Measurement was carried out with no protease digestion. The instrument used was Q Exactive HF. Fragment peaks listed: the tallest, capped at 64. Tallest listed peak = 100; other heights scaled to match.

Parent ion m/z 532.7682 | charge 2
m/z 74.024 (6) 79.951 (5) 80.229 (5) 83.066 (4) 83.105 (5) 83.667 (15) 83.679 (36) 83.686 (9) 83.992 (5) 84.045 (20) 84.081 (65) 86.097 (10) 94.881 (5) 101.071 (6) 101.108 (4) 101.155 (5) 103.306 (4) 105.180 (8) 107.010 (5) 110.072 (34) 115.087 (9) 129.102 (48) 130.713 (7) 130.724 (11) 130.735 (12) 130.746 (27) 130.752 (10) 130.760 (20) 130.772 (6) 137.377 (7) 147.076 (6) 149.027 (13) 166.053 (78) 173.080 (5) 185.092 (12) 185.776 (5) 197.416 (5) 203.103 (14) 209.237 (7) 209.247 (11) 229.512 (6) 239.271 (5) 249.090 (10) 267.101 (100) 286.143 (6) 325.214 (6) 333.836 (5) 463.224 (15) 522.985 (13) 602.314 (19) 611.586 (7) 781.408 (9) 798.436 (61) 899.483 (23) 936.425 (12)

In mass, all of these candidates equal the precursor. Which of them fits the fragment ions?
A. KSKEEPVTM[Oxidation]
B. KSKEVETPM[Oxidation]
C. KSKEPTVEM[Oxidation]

A, namely KSKEEPVTM[Oxidation]. In terms of matched b and y ions, the counts are 7 for A, 3 for B and 3 for C.

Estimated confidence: 99%
Assignments: imm. E-H2O = 84.045, imm. K-NH3 = 84.081, a1+ = 101.108, y1+ = 166.053, y2-CH4SO+ = 203.103, y2-H2O+ = 249.090, y2+ = 267.101, y4+ = 463.224, b5+ = 602.314, b7-NH3+ = 781.408, b7+ = 798.436, b8+ = 899.483, y8+ = 936.425